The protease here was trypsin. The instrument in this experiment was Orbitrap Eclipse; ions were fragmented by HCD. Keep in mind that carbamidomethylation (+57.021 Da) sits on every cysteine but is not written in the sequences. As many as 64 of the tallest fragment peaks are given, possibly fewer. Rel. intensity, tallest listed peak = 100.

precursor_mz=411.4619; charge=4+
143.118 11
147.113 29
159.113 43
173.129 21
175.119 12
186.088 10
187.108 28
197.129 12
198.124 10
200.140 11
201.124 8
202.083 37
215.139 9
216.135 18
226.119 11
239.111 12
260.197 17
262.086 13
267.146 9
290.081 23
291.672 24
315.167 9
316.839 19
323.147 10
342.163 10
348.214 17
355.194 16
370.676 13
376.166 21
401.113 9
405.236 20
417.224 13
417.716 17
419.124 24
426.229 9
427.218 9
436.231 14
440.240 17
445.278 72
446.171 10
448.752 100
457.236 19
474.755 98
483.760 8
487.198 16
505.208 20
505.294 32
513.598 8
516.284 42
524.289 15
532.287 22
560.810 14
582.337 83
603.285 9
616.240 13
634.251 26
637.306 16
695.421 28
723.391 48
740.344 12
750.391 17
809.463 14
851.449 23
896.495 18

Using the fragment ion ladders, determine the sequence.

The precursor is at m/z 411.4619, its charge is 4+, and its neutral mass is 1641.818 Da.

Starting from water plus a proton (19.018), the y series reads from the C-terminus:
y1 147.113: +128.095 = K
y2 260.197: +113.084 = L/I
y4 445.278: +185.081 = perhaps A + N, or G + Q (order unknown)
y5 582.337: +137.059 = H
y6 695.421: +113.084 = L/I
y7 809.463: +114.042 = N
y8 896.495: +87.032 = S
From: last y ion; to: whole peptide (MH+); difference: 746.33 = a gap, left open

b fragments, read from the N-terminus, starting with one proton (1.007):
b2 216.135: +215.128 = perhaps K + S (order unknown)
b3 376.166: +160.031 = C(+57.02)
b4 505.208: +129.042 = E
b5 634.251: +129.043 = E

Across the two ladders, b 634.251 to the complement of y 896.495: 113.09 = L/I

Putting the steps together: [215.128]CEELSNLH[185.081]LK. This is not a full sequence. Each L may be isoleucine.

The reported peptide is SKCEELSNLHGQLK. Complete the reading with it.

215.128 Da is SK, whose residues add up to 215.127.
185.081 Da is GQ, whose residues add up to 185.080.
Total: 1641.814 Da calculated, 1641.818 Da from the precursor.

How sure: confident, 99%
Peak labels: 147.113 is y1+ | 173.129 is int(LS-CO) | 186.088 is int(GQ) | 198.124 is b2-H2O+ | 201.124 is int(LS) | 202.083 is int(SN) | 216.135 is b2+ | 260.197 is y2+ | 262.086 is int(CE-CO) | 290.081 is int(CE) | 291.672 is y5++ | 315.167 is int(LSN) | 323.147 is int(HGQ) | 348.214 is y6++ | 376.166 is b3+ | 401.113 is int(CEE-H2O) | 405.236 is y7++ | 419.124 is int(CEE) | 436.231 is int(LHGQ) | 440.240 is y8-NH3++ | 445.278 is y4+ | 448.752 is y8++ | 487.198 is b4-H2O+ | 505.208 is b4+ | 505.294 is y9++ | 560.810 is y10-H2O++ | 582.337 is y5+ | 616.240 is b5-H2O+ | 634.251 is b5+ | 695.421 is y6+ | 740.344 is b13-NH3++ | 809.463 is y7+ | 896.495 is y8+